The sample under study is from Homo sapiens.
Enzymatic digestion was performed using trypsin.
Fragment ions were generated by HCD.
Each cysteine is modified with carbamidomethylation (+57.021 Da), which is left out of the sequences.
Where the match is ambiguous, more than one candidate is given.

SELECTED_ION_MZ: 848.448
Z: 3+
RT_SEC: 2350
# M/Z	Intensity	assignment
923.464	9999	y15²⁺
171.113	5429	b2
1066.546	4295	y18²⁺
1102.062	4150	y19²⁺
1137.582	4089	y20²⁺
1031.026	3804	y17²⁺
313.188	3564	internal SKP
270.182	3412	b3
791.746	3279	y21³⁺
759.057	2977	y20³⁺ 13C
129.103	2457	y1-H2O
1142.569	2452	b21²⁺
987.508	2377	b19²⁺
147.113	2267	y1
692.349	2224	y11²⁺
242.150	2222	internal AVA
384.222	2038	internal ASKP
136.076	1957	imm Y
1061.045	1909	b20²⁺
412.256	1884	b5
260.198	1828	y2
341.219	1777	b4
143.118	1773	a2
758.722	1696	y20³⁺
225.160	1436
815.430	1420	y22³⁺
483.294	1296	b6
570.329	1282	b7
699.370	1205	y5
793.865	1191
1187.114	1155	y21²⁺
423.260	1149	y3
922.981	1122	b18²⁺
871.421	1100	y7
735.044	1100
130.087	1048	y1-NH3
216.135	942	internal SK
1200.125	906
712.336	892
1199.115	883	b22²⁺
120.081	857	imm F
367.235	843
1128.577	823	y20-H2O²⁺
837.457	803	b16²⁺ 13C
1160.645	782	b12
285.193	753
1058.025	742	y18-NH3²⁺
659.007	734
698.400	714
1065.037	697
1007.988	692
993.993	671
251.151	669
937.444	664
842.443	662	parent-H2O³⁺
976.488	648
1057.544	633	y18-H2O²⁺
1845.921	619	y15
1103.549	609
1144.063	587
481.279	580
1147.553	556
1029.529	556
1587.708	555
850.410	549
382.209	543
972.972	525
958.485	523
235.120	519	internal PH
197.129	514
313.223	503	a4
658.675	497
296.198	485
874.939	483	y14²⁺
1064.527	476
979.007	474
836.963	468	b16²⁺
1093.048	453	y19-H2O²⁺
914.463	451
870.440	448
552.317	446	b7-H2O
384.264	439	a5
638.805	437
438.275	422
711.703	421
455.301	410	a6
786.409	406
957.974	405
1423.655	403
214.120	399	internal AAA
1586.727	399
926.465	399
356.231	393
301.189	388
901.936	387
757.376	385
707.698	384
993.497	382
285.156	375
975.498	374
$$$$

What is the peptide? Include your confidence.
VAVAAASKPHVEIRQDGDQ[Deamidated]FYIK
Probability: 95%